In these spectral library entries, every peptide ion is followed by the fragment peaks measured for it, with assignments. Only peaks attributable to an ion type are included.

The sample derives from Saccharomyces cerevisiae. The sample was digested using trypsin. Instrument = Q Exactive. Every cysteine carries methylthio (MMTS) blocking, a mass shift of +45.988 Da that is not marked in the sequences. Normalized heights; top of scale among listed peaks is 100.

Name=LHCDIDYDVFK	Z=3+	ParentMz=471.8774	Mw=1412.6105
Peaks
(136.075 : 100) Y immonium,
(251.150 : 84) b2,
(515.173 : 84) b4,
(294.180 : 69) y2,
(508.276 : 44) y4,
(120.081 : 44) F immonium,
(147.112 : 43) y1,
(671.339 : 37) y5,
(129.102 : 35) y1-H2O,
(393.249 : 29) y3,
(251.103 : 25) internal DY-CO,
(394.124 : 24) internal DYD,
(628.257 : 24) b5,
(743.285 : 23) b6,
(402.089 : 22) internal HCD,
(279.097 : 22) internal DY,
(400.146 : 21) b3,
(110.071 : 21) H immonium,
(130.086 : 20) y1-NH3,
(786.366 : 20) y6,
(600.259 : 18) a5,
(378.164 : 12) internal YDV
Estimated confidence: high, 99%

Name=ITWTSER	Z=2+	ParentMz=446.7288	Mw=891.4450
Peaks
(86.097 : 100) L/I immonium,
(678.318 : 41) y5,
(492.240 : 30) y4,
(187.144 : 29) a2,
(159.091 : 18) W immonium,
(779.366 : 17) y6,
(215.139 : 15) b2,
(175.119 : 11) y1,
(331.150 : 8) y5-NH3 2+,
(391.193 : 8) y3,
(260.139 : 5) internal TW-CO,
(74.061 : 4) T immonium,
(288.133 : 4) internal TW
Estimated confidence: high, 99%